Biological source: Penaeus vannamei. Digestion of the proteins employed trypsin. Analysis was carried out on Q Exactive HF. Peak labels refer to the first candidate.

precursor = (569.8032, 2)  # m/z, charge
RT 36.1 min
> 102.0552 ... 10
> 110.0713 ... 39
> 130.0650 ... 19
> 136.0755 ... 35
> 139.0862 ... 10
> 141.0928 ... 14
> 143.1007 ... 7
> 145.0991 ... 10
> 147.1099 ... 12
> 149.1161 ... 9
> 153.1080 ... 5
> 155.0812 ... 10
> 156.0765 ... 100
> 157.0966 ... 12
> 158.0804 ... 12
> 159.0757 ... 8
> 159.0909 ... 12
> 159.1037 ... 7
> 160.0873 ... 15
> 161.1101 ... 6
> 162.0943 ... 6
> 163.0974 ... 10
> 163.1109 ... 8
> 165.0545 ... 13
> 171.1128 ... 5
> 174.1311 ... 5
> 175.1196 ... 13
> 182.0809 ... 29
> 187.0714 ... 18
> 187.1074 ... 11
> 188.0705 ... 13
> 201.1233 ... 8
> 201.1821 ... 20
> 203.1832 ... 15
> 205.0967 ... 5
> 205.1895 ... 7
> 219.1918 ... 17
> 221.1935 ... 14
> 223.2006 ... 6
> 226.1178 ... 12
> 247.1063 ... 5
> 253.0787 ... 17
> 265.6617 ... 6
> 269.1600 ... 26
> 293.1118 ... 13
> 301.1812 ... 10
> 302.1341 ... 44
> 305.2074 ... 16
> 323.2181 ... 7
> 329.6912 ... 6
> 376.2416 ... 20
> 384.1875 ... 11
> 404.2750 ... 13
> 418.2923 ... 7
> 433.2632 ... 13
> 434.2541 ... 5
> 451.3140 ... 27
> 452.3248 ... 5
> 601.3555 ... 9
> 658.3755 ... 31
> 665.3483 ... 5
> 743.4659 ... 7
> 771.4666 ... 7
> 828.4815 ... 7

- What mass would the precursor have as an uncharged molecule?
  M = (m/z − 1.00728) × 2 = 1137.592 Da.

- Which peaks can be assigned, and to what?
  [(102.0552, "immonium E"), (136.0755, "immonium Y"), (182.0809, "y1"), (293.1118, "y2-H2O"), (305.2074, "tag ion"), (376.2416, "b1"), (433.2632, "b2"), (601.3555, "b4"), (658.3755, "b5"), (743.4659, "a6"), (771.4666, "b6"), (828.4815, "b7")]

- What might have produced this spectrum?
  [iTRAQ8plex]-AGPAGLGEY
Assignment confidence: 0.99
Not ruled out: -